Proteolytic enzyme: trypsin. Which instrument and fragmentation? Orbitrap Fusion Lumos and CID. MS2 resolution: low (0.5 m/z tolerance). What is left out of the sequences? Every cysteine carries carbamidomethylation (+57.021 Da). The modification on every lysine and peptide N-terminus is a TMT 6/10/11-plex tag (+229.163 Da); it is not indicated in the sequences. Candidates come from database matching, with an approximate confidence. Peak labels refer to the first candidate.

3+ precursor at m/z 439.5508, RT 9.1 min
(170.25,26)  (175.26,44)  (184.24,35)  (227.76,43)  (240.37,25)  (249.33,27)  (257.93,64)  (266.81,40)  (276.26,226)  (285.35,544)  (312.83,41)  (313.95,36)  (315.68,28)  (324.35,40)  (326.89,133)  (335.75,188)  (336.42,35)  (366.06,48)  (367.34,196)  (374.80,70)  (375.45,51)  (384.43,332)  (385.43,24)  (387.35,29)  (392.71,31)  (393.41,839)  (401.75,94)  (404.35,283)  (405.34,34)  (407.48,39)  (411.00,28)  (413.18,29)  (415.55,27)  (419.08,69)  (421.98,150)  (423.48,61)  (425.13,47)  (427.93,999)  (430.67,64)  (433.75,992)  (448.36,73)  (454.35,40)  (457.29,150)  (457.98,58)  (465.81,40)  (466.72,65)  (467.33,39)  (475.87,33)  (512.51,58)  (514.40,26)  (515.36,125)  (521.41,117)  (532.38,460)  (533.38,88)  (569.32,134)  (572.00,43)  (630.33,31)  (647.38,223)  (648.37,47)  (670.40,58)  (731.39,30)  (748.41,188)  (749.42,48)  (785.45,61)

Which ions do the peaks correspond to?
- y1, 175.26
- y4(2+), 266.81
- y2, 276.26
- b3(2+), 285.35
- y5(2+), 324.35
- b4-H2O(2+), 326.89
- b4(2+), 335.75
- b1, 367.34
- y6(2+), 374.80
- b5-H2O(2+), 384.43
- b5(2+), 393.41
- y3, 404.35
- y3 M+1, 405.34
- p-H2O(3+), 433.75
- b2, 454.35
- b6(2+), 457.29
- y8(2+), 475.87
- y4-NH3, 515.36
- b7(2+), 521.41
- y4, 532.38
- y4 M+1, 533.38
- b3, 569.32
- y5, 647.38
- y5 M+1, 648.37
- b4, 670.40
- y6, 748.41
- y6 M+1, 749.42
- b5, 785.45

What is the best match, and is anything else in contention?
HSDTDQQTR 0.99

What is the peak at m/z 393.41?
mz=393.41; ion=b5(2+); description=the first 5 residues (HSDTD), charge 2+

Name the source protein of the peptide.
AP-1 complex-associated regulatory protein (AP1AR, Q63HQ0), residues 294 to 302.